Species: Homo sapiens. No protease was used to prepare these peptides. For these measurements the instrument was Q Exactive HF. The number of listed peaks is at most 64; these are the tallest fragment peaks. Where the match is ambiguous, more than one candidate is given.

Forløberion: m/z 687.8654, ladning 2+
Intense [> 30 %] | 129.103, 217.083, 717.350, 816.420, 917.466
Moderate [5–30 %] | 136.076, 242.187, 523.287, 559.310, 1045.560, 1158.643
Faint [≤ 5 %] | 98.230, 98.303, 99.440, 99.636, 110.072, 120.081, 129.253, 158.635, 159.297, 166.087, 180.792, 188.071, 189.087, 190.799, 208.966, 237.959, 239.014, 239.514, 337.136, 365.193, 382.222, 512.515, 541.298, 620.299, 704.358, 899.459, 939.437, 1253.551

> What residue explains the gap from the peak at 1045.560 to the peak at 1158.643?
The step is 113.083; leucine or isoleucine (L/I) has residue mass 113.084 and matches it.

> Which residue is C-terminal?
The residue is tryptophan (W).

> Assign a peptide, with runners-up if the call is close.
SELKTVPQRMW
Conf.: very strong

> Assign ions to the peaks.
a2	189.087
b2	217.083
internal LK	242.187
internal PQR	382.222
y8++	523.287
b5-H2O	541.298
b5	559.310
y4	620.299
y5	717.350
y6	816.420
y7-H2O	899.459
y7	917.466
y8	1045.560
y9	1158.643

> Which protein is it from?
Bifunctional apoptosis regulator (BFAR, Q9NZS9), residues 384 to 394.